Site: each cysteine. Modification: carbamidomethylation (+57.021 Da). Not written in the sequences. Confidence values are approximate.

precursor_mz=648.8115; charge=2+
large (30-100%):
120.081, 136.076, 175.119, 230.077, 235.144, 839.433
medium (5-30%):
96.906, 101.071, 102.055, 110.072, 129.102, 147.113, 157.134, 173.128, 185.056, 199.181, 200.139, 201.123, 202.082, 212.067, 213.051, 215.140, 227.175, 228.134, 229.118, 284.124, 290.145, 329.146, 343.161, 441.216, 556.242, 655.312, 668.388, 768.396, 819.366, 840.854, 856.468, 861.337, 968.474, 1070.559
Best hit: DNVEALVDYMK
Conf.: 99%
Bond coverage: 8 of 10
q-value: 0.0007
Precursor neutral mass: 1295.608 Da
Residues whose order the peaks leave open: D1-N2, Y9-M10
Fragment annotation: 102.055 [imm. E] | 129.102 [y1-H2O] | 136.076 [imm. Y] | 147.113 [y1] | 201.123 [int. VE-CO] | 202.082 [a2] | 212.067 [b2-H2O] | 213.051 [b2-NH3] | 229.118 [int. VE] | 230.077 [b2] | 329.146 [b3] | 343.161 [int. NVE] | 441.216 [y3] | 556.242 [y4] | 655.312 [y5] | 768.396 [y6] | 839.433 [y7] | 968.474 [y8]

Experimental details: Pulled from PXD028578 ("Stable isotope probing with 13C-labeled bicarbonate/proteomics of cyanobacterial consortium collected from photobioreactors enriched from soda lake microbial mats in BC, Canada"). The sample was prepared from Phormidium sp. OSCR. The sample: material: cell pellet; treatment: 13C-bicarbonate (2% 13C); setting: stirred photobioreactor, 16:8 h light:dark. Protease for the digest: trypsin. The mass spectrometer used was Q Exactive, with HCD as the fragmentation method.